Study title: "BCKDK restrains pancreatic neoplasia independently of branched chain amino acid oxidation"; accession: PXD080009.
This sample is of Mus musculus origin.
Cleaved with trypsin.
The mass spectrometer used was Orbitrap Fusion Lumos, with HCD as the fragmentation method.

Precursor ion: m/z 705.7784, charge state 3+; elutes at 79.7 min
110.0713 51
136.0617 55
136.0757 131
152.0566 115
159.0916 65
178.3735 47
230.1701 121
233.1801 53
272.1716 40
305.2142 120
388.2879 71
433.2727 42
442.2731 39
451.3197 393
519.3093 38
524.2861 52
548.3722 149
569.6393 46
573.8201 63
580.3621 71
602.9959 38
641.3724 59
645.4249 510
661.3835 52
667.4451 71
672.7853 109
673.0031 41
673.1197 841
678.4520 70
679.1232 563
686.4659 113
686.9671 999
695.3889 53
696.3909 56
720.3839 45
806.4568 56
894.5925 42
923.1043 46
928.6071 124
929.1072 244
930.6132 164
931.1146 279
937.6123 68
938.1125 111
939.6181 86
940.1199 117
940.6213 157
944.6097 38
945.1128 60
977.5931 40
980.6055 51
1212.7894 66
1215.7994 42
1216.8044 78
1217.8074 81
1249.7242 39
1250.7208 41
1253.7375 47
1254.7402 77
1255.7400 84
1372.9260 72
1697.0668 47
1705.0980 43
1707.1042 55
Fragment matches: 305.21: tag ion, 451.32: y1, 548.37: y2, 645.42: y3, 673.12: p-98(3+), 686.97: b7-98(2+), 1372.93: b7-98
Ranking:
* [TMTpro]-K[TMTpro]VAIIRT[Phospho]PPK[TMTpro] (fairly confident)
PTMs: a TMTpro tag on the N-terminus, a TMTpro tag on K1, phosphorylation on T7 and a TMTpro tag on K10
Calculated mass: 2114.3162 Da
Error: -1.4 ppm
Share of listed intensity explained: 39%
Measured neutral mass: 2114.313 Da
Stretches of unproven order: K1-T7